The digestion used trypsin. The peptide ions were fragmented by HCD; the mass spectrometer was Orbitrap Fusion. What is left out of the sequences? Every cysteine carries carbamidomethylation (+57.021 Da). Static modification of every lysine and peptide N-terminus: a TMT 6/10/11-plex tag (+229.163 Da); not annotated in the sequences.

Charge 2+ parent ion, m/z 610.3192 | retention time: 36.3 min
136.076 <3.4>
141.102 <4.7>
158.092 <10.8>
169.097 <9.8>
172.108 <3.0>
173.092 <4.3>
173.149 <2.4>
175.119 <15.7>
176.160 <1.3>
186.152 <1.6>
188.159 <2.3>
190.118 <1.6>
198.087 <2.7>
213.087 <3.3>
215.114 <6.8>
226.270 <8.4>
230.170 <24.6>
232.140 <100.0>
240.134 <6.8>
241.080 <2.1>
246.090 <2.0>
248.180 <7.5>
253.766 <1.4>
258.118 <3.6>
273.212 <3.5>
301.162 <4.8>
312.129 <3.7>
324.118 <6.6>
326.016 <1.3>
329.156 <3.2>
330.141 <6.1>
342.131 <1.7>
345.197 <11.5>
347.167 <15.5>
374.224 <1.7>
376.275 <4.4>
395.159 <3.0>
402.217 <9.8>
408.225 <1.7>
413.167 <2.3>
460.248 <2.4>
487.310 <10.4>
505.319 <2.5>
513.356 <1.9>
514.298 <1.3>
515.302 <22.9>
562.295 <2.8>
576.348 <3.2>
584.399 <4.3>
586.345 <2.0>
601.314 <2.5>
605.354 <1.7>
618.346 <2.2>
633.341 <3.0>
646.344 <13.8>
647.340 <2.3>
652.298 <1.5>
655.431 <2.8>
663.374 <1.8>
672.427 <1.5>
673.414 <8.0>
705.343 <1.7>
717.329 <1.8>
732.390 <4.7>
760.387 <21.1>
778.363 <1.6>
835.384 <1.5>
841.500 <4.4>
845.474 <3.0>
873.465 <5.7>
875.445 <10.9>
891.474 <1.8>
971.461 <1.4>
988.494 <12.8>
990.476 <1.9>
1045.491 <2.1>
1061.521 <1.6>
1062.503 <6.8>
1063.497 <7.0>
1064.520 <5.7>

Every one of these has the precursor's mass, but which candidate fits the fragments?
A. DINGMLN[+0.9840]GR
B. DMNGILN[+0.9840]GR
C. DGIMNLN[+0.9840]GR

Result: C, DGIMNLN[+0.9840]GR.

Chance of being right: 99%
Peak assignments: 158.092: y1-NH3+, 175.119: y1+, 215.114: y2-NH3+, 230.170: tag ion, 232.140: y2+, 246.090: MN internal, 329.156: y3-H2O+, 330.141: y3-NH3+, 345.197: b1+, 347.167: y3+, 374.224: a2+, 402.217: b2+, 460.248: y4+, 487.310: a3+, 515.302: b3+, 601.314: prec-H2O++, 618.346: a4+, 646.344: b4+, 705.343: y6+, 732.390: a5+, 760.387: b5+, 845.474: a6+, 873.465: b6+, 875.445: y8+, 971.461: b7-NH3+, 988.494: b7+